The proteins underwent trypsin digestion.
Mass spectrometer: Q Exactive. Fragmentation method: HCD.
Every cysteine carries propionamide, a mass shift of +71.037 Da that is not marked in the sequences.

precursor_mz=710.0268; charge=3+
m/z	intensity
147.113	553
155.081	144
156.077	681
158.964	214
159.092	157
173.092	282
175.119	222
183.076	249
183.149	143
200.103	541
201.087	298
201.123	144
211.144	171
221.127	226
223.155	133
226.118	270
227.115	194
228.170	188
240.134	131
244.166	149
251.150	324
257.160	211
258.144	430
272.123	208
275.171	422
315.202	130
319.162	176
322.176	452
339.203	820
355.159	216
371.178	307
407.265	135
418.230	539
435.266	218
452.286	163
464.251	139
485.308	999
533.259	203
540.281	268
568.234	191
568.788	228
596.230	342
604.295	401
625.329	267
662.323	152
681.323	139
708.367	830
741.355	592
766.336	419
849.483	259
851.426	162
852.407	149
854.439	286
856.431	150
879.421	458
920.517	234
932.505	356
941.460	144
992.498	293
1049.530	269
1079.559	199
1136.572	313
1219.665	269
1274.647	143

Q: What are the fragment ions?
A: 147.113 y1 | 319.162 y3 | 418.230 y4 | 533.259 y5 | 604.295 y6 | 741.355 y7 | 371.178 y7++ | 854.439 y8 | 1079.559 y10 | 540.281 y10++ | 1136.572 y11 | 568.788 y11++ | 625.329 y12++ | 201.087 b2 | 596.230 b5 | 355.159 b6++ | 766.336 b7 | 879.421 b8 | 992.498 b9 | 1049.530 b10 | 1274.647 b12 | 183.076 b2-H2O | 173.092 a2 | 568.234 a5 | 851.426 a8 | 272.123 internal DVG | 339.203 internal PQL | 662.323 internal PQLHAD

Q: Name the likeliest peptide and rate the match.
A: AEEEHLGILGPQLHADVGDK [almost certain, 99%]

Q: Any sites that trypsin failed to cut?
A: No.

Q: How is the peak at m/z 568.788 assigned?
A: The annotation at m/z 568.788 is y11++, which stands for the last 11 residues (GPQLHADVGDK), charge 2+.